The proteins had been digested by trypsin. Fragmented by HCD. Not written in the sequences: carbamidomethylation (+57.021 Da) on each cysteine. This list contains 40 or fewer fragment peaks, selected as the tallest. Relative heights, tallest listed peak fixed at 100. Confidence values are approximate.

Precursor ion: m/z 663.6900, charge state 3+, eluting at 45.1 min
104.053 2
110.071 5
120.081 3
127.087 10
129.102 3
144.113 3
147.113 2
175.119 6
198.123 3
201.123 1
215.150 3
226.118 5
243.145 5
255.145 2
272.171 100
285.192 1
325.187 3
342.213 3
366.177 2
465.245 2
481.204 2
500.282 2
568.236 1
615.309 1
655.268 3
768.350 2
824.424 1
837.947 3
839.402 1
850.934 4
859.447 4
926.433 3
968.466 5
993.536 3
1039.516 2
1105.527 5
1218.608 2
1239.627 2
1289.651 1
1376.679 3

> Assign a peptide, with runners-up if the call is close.
[+43.0058]-KAVSAIHSLLSSHDLDPR (0.99)

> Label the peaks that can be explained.
110.07 Imm-H; 144.11 a1; 175.12 y1; 201.12 internal SL; 215.15 a2; 226.12 b2-17; 243.15 b2; 255.15 y2-17; 272.17 y2; 325.19 b3-17; 342.21 b3; 366.18 internal HDL; 481.20 internal HDLD; 500.28 b5; 615.31 y5; 824.42 y15^2; 839.40 y7; 850.93 b16-17^2; 859.45 b16^2; 926.43 y8; 1039.52 y9; 1239.63 y11; 1376.68 y12

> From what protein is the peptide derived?
Dedicator of cytokinesis protein 8 (DOCK8, Q8NF50), residues 1184 to 1201.